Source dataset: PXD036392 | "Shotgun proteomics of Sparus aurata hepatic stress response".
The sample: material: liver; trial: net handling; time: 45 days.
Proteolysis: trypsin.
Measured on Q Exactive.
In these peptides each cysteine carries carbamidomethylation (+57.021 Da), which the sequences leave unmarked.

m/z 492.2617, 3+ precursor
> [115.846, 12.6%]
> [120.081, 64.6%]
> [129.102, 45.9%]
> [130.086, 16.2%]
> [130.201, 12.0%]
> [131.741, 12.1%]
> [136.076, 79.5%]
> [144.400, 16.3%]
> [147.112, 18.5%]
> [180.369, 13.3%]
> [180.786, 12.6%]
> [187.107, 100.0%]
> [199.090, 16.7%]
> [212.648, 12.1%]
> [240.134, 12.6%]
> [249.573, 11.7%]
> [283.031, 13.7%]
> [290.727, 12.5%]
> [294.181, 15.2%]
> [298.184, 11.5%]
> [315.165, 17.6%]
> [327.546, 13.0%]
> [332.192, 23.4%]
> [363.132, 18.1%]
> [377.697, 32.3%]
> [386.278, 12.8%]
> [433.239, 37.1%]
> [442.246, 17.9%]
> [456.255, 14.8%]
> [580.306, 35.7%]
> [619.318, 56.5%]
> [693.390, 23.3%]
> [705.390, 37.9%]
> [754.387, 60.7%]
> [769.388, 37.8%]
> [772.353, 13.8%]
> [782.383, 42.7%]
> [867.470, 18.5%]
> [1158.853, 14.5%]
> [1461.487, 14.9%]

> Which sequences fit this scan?
AIRDYYLFTGQK - 99%

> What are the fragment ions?
imm(F) at 120.081, y1-H2O at 129.102, y1-NH3 at 130.086, imm(Y) at 136.076, y1 at 147.112, y3-NH3 at 315.165, y3 at 332.192, y4 at 433.239, b4 at 456.255, y5 at 580.306, b5 at 619.318, y6 at 693.390, a6 at 754.387, b6 at 782.383